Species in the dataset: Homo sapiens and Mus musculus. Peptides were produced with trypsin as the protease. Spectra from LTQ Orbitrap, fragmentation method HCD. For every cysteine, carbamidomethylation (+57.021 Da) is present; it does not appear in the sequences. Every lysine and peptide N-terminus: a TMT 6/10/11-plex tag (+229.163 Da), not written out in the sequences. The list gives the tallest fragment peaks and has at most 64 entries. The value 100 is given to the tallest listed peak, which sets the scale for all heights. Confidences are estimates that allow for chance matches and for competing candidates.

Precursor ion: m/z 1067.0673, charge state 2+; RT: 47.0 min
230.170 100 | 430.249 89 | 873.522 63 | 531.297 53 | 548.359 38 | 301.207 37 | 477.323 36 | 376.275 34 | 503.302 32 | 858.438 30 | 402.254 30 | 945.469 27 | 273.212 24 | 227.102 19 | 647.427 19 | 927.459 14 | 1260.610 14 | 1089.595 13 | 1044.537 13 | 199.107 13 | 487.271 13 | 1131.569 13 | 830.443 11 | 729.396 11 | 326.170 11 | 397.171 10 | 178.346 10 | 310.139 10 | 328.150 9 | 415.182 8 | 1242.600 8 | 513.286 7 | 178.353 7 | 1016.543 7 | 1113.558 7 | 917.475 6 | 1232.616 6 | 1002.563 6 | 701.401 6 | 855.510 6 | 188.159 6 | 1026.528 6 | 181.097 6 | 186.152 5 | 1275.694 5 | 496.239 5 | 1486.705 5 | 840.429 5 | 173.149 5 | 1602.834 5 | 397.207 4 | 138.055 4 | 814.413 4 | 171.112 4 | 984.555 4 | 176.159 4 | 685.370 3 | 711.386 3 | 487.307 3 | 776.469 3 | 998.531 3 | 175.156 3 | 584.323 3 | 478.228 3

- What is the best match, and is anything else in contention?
  AETPTESVSEPEVATK [confident]

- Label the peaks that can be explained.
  {"230.170": "cleaved tag", "430.249": "b2", "873.522": "y6", "531.297": "b3", "548.359": "y3", "301.207": "b1", "477.323": "y2", "376.275": "y1", "503.302": "a3", "858.438": "b6", "402.254": "a2", "945.469": "b7", "273.212": "a1", "227.102": "EP internal", "647.427": "y4", "927.459": "b7-H2O", "1260.610": "b10", "1089.595": "y8", "1044.537": "b8", "199.107": "TP internal", "1131.569": "b9", "830.443": "a6", "729.396": "b5", "326.170": "PEV internal", "310.139": "ETP-H2O internal", "328.150": "ETP internal", "415.182": "PTES internal", "1242.600": "b10-H2O", "513.286": "b3-H2O", "1016.543": "a8", "1113.558": "b9-H2O", "917.475": "a7", "1232.616": "a10", "1002.563": "y7", "701.401": "a5", "855.510": "y6-H2O", "1026.528": "b8-H2O", "181.097": "TP-H2O internal", "1275.694": "y10", "1486.705": "b12", "840.429": "b6-H2O", "1602.834": "y13", "397.207": "PEVA internal", "171.112": "VA internal", "984.555": "y7-H2O", "711.386": "b5-H2O", "776.469": "y5"}

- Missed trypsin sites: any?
  No, none.